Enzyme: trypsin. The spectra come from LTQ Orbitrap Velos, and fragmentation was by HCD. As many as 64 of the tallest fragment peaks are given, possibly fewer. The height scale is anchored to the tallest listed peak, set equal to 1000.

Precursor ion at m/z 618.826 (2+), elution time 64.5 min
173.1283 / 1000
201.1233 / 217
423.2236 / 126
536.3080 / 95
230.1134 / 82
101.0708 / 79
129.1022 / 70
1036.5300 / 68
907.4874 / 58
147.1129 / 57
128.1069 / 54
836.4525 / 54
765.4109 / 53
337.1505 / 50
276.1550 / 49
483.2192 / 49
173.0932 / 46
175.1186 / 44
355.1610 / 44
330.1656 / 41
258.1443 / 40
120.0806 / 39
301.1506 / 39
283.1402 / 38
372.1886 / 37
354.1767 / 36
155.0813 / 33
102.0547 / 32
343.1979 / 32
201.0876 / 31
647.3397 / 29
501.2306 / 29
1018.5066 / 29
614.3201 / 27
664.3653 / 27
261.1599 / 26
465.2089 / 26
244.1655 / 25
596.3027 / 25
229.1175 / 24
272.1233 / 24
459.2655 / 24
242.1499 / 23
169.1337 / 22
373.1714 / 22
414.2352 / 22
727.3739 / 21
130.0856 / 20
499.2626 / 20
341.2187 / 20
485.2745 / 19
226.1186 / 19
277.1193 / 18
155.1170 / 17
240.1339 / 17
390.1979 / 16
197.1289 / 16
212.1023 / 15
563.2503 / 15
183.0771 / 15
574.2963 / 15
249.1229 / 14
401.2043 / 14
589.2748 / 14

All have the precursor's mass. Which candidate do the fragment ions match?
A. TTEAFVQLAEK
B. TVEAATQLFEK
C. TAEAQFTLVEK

Candidate B, TVEAATQLFEK. Matched b and y ions stand at 2 for A, 12 for B and 5 for C.

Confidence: firm, 99%
Labelled peaks:
y1: 147.1129
y2: 276.1550
y3: 423.2236
y4: 536.3080
y5: 664.3653
y6: 765.4109
y7: 836.4525
y8: 907.4874
y9: 1036.5300
b2: 201.1233
b3: 330.1656
b4: 401.2043
y1-H2O: 129.1022
y1-NH3: 130.0856
y2-H2O: 258.1443
y5-NH3: 647.3397
a2: 173.1283
int(AT-H2O): 155.0813
int(AT): 173.0932
int(EA-H2O): 183.0771
int(EA): 201.0876
int(TQ-H2O): 212.1023
int(VE): 229.1175
int(TQ): 230.1134
int(QL): 242.1499
int(FE-CO): 249.1229
int(LF): 261.1599
int(EAA): 272.1233
int(FE): 277.1193
int(ATQ-H2O): 283.1402
int(ATQ): 301.1506
int(TQL): 343.1979
int(AATQ): 372.1886
int(EAAT): 373.1714
int(ATQL): 414.2352
imm. Q: 101.0708
imm. E: 102.0547
imm. F: 120.0806